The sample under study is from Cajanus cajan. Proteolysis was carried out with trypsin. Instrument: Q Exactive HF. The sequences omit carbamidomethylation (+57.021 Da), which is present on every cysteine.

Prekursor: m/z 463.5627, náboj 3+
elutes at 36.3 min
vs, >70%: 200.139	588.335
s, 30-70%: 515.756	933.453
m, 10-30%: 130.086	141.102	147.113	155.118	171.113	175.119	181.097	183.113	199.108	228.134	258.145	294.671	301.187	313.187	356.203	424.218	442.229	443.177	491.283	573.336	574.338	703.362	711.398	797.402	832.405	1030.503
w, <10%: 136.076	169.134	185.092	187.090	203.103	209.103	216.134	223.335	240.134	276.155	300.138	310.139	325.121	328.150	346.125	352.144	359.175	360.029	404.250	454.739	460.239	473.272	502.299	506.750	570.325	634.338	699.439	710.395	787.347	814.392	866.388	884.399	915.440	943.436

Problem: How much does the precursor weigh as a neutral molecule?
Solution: 1387.666 Da, found by subtracting 1.00728 from the m/z and multiplying the difference by 3.

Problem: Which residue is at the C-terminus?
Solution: K, that is, lysine.

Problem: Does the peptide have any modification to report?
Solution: No, there is none to report.

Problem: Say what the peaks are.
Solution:
y1+	147.113
y2+	276.155
y3+	404.250
y4+	491.283
y5+	588.335
y5++	294.671
y6+	703.362
y7+	832.405
y8+	933.453
y9+	1030.503
y9++	515.756
b2+	228.134
b3+	359.175
y1-NH3+	130.086
y2-H2O+	258.145
y4-H2O+	473.272
y5-H2O+	570.325
y7-H2O+	814.392
y8-H2O+	915.440
y9-H2O++	506.750
a2+	200.139
internal PT-CO	171.113
internal PT-H2O	181.097
internal PS	185.092
internal PT	199.108
internal SK	216.134
internal PTE-H2O	310.139
internal PSK	313.187
internal PTE	328.150
internal TED	346.125
internal PSKE	442.229
internal PTED	443.177

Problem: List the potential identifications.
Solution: NIMPTEDPSKEK
Probability: 99%

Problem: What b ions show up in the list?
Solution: b2 and b3.

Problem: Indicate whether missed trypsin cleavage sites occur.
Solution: 1 in total, after K10.

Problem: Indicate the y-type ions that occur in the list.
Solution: y1, y2, y3, y4, y5, y6, y7, y8 and y9.

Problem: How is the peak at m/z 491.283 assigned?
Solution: m/z: 491.283 | Ion: y4+ | Description: the last 4 residues (SKEK), charge 1+